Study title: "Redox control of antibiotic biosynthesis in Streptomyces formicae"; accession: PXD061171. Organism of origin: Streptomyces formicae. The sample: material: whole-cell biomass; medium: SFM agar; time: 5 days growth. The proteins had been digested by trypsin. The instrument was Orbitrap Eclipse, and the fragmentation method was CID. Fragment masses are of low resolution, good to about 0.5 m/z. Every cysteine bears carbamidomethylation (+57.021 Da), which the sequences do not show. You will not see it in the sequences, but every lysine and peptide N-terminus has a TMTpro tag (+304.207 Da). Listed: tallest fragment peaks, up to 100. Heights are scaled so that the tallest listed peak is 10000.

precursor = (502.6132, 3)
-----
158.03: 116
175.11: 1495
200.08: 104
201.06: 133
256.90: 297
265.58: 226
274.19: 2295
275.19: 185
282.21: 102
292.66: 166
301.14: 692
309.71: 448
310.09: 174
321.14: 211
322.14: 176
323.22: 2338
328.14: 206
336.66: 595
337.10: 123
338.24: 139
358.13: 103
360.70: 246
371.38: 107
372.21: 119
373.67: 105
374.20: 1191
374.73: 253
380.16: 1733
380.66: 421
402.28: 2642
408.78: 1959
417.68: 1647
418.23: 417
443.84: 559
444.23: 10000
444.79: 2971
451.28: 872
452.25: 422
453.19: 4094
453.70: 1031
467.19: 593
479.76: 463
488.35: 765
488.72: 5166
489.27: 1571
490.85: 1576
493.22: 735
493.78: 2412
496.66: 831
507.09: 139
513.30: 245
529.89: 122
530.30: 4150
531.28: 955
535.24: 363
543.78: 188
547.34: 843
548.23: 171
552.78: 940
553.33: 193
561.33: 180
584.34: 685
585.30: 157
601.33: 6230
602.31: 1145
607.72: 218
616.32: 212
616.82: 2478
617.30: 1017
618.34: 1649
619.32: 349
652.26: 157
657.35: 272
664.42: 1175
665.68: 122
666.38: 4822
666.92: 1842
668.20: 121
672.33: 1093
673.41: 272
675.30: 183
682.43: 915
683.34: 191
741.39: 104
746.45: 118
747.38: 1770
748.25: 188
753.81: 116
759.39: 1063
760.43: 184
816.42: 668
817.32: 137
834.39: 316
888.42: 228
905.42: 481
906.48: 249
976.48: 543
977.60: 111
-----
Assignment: ELAESAAQQVR (near certain)
Mods: only the fixed ones
Formula: C57[13C]7H109N17[15N]2O22
Bond coverage: 9 of 10
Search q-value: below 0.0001
Order not shown by the fragments: E1-L2
Ions assigned: 175.11 = y1, 274.19 = y2, 301.14 = y5^2, 336.66 = y6^2, 374.20 = b4^2, 380.16 = y7^2, 402.28 = y3, 408.78 = b5-H2O^2, 417.68 = b5^2, 444.23 = b6-H2O^2, 444.79 = y8^2, 453.19 = b6^2, 488.72 = b7^2, 496.66 = precursor-H2O^3, 513.30 = y4-NH3, 530.30 = y4, 531.28 = y4 isotope, 547.34 = b2, 548.23 = b2 isotope, 552.78 = b8^2, 584.34 = y5-NH3, 585.30 = y5-NH3 isotope, 601.33 = y5, 602.31 = y5 isotope, 616.82 = b9^2, 618.34 = b3, 619.32 = b3 isotope, 657.35 = b10-H2O^2, 666.38 = b10^2, 672.33 = y6, 673.41 = y6 isotope, 747.38 = b4, 748.25 = b4 isotope, 759.39 = y7, 760.43 = y7 isotope, 816.42 = b5-H2O, 817.32 = b5-H2O isotope, 834.39 = b5, 888.42 = y8, 905.42 = b6, 906.48 = b6 isotope, 976.48 = b7, 977.60 = b7 isotope